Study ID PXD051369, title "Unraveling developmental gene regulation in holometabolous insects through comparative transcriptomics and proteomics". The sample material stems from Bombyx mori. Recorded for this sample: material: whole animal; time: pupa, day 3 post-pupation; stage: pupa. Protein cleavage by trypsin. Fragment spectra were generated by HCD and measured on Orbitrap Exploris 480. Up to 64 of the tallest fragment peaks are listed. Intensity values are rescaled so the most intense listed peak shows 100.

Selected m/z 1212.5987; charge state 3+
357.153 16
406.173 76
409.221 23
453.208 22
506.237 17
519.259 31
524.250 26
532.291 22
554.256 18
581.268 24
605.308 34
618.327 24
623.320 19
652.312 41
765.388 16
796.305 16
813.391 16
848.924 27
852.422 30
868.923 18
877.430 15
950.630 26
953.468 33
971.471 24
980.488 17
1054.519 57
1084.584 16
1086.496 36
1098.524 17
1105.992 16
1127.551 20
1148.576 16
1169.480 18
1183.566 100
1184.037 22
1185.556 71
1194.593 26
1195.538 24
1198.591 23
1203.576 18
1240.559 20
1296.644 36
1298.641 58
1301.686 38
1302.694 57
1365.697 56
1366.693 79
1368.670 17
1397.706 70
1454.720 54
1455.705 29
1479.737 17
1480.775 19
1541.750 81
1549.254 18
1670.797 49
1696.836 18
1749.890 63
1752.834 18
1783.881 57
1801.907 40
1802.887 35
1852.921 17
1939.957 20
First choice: TVDNYHQLDVLVNNAGVLESGTIETTSLAQYDR
Probability correct: 0.99
PTMs: none; Chemical formula: C156H247N43O57; Monoisotopic mass: 3634.7751 Da; Intensity explained: 50%; Bonds covered: 21 of 32; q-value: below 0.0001; Source protein: Short-chain dehydrogenease/reductase 2 (692845, Q2F651); Location: 78-110; Species: Bombyx mori
Identified fragments: 453.208 = y3; 581.268 = y4; 652.312 = y5; 765.388 = y6; 852.422 = y7; 953.468 = y8; 1054.519 = y9; 1183.566 = y10; 1296.644 = y11; 1454.720 = y13; 1541.750 = y14; 1670.797 = y15; 1783.881 = y16; 1939.957 = y18; 971.471 = b8; 1086.496 = b9; 1185.556 = b10; 1298.641 = b11; 1397.706 = b12; 813.391 = b14^2; 1696.836 = b15; 848.924 = b15^2; 877.430 = b16^2; 1852.921 = b17; 519.259 = y9-NH3^2; 357.153 = b6-NH3^2; 868.923 = b16-NH3^2